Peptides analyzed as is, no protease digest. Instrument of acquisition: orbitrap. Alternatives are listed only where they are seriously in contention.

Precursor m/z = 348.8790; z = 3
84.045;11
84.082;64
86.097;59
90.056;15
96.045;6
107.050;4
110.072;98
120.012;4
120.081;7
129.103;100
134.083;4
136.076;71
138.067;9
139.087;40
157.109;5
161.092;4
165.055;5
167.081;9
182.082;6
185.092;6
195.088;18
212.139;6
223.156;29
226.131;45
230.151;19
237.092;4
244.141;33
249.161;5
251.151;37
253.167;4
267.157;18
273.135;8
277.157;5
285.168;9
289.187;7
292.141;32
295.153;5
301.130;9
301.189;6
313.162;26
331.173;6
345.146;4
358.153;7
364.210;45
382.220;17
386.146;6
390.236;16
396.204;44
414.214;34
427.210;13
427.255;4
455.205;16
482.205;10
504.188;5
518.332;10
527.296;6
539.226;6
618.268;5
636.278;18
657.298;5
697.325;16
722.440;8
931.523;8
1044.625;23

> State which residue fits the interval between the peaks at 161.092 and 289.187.
Delta = 128.095; match: lysine (K) (residue mass 128.095).

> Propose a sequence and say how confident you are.
HLYLKTKAA (confidence 99%)

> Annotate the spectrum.
m/z 84.082: imm(K-NH3)
m/z 86.097: imm(L/I)
m/z 90.056: y1
m/z 110.072: imm(H)
m/z 136.076: imm(Y)
m/z 161.092: y2
m/z 223.156: a2
m/z 251.151: b2
m/z 289.187: y3
m/z 301.189: int(TKA)
m/z 390.236: y4
m/z 396.204: b3-H2O
m/z 414.214: b3
m/z 518.332: y5
m/z 527.296: b4
m/z 1044.625: p

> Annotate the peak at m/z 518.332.
Assignment for m/z 518.332: y5, i.e. the last 5 residues (KTKAA), charge 1+.

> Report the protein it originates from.
Abnormal spindle-like microcephaly-associated protein (ASPM, Q8IZT6), residues 2015 to 2023.

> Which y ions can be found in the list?
y1, y2, y3, y4 and y5.

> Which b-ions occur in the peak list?
b2, b3 and b4.